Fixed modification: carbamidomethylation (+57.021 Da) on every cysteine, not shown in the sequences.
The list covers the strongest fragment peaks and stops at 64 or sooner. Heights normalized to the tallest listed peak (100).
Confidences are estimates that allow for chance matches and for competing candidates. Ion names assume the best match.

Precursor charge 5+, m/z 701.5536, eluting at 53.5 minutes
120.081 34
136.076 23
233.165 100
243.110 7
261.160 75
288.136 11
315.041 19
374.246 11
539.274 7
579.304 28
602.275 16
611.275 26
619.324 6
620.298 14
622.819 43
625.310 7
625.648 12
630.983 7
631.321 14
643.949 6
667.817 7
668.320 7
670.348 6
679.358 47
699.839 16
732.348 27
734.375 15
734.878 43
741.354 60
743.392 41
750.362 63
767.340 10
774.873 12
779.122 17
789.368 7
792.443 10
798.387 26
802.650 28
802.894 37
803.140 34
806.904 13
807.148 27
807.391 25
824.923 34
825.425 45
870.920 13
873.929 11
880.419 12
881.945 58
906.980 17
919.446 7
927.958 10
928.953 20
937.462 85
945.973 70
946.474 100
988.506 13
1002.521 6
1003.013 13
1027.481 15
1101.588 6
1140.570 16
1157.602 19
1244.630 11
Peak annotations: 1157.602 y10 | 579.304 y10++ | 1244.630 y11 +S | 622.819 y11++ | 679.358 y12++ +L | 743.392 y13++ +Q | 824.923 y14++ +Y | 881.945 y15++ +N | 945.973 y16++ +Q | 630.983 y16+++ | 1002.521 y17++ +L | 261.160 b2 +FI | 374.246 b3 +L | 1027.481 b10 | 1140.570 b11 +I | 699.839 b14++ +GSN | 750.362 b15++ +T | 806.904 b16++ +L | 927.958 b18++ +QN | 670.348 y12-H2O++ | 734.375 y13-H2O++ | 734.878 y13-NH3++ | 937.462 y16-NH3++ | 741.354 b15-H2O++ | 798.387 b16-NH3++ | 919.446 b18-NH3++ | 233.165 a2 | 243.110 int. QN | 120.081 immonium F | 136.076 immonium Y | 631.321 y16+++ isotope | 825.425 y14++ isotope | 946.474 y16++ isotope
Possible identities:
- FILGSAHDADIGSNTLQNYQLSPSDHFSLINK with an M+1 precursor | high
Modifications: none
Calculated mass: 3501.7165 Da
Matched intensity: 70%
Cleavages seen: 13 of 31
Stretches of unproven order: F1-I2, G4-D10, G12-N14, P23-K32

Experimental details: organism=Homo sapiens. Cleaved with trypsin. Ion dissociation was performed by HCD.